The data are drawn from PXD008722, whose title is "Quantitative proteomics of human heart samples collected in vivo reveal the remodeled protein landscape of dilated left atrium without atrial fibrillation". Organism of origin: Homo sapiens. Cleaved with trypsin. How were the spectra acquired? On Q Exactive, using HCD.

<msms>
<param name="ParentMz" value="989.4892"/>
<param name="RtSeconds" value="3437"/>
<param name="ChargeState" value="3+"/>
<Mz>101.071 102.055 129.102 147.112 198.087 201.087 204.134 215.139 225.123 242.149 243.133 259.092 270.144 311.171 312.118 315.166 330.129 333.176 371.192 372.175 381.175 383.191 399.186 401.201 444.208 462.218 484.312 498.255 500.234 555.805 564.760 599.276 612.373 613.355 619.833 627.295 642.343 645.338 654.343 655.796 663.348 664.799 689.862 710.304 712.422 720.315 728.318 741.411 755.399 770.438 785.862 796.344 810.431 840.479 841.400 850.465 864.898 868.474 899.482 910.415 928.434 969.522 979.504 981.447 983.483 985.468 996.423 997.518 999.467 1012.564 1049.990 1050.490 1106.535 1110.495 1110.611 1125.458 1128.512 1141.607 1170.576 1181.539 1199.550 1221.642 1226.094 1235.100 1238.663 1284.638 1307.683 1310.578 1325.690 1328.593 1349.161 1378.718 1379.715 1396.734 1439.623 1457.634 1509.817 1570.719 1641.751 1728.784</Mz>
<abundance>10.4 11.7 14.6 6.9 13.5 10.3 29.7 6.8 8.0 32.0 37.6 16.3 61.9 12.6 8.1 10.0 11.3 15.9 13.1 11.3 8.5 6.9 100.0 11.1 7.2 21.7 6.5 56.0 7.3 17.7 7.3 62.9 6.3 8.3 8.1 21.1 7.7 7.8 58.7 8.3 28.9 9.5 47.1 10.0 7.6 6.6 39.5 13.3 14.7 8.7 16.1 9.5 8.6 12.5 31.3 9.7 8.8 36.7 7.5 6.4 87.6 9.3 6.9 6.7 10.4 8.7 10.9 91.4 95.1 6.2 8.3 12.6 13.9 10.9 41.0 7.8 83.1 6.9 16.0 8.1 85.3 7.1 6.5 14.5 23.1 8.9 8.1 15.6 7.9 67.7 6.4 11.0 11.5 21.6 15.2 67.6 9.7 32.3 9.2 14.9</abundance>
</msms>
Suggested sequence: [Formyl]-QLEVEKLELQSALEEAEASLEHEEGK
Est. probability: 90%
Calculated mass: 2965.4404 Da
Precursor error: +1.8 ppm
Intensity explained: 92%
Backbone bonds with an ion: 24 of 25
Taxon: Homo sapiens
Neutral mass: 2965.446 Da
Fragment assignments:
399.186,b3
999.467,y9
997.518,b8
928.434,y8
1199.550,y11
1128.512,y10
1328.593,y12
1457.634,y13
599.276,y5
270.144,b2
654.343,b11-H2O^2+
498.255,b4
689.862,b12-H2O^2+
1110.611,b9
728.318,y6
243.133,LE internal
868.474,b7
1570.719,y14
242.149,a2
841.400,y7
204.134,y2
663.348,b11^2+
1238.663,b10
462.218,y4
1396.734,b12
627.295,b5
555.805,b9^2+
259.092,EE internal
785.862,y14^2+
1170.576,y21^2+
333.176,y3
1310.578,y12-H2O
1439.623,y13-H2O
1728.784,y16
755.399,b6
129.102,y1-H2O
1235.100,y22^2+
1106.535,y20^2+
371.192,a3
1050.490,y19^2+ iso1
840.479,a7
102.055,imm E
1379.715,b12-H2O iso1
330.129,EEA internal
372.175,LEE internal
401.201,SALE internal
1378.718,b12-H2O
1110.495,y10-H2O
101.071,imm Q
983.483,p-H2O^3+
201.087,EA internal
315.166,y3-H2O
710.304,y6-H2O
850.465,b7-H2O
1509.817,b13
664.799,y12^2+
969.522,a8
1641.751,y15
1284.638,y23^2+
864.898,y16^2+
985.468,y18^2+
381.175,b3-H2O
1049.990,y19^2+
655.796,y12-H2O^2+
1307.683,b11-H2O
1181.539,y11-H2O
312.118,EEA-H2O internal
619.833,b10^2+
225.123,LE-H2O internal
1325.690,b11
500.234,y9^2+
564.760,y10^2+
444.208,y4-H2O
1221.642,b10-NH3
147.112,y1
979.504,b8-H2O
215.139,LE-CO internal
720.315,y13-H2O^2+
484.312,KLEL internal
1226.094,y22-H2O^2+
1349.161,y24^2+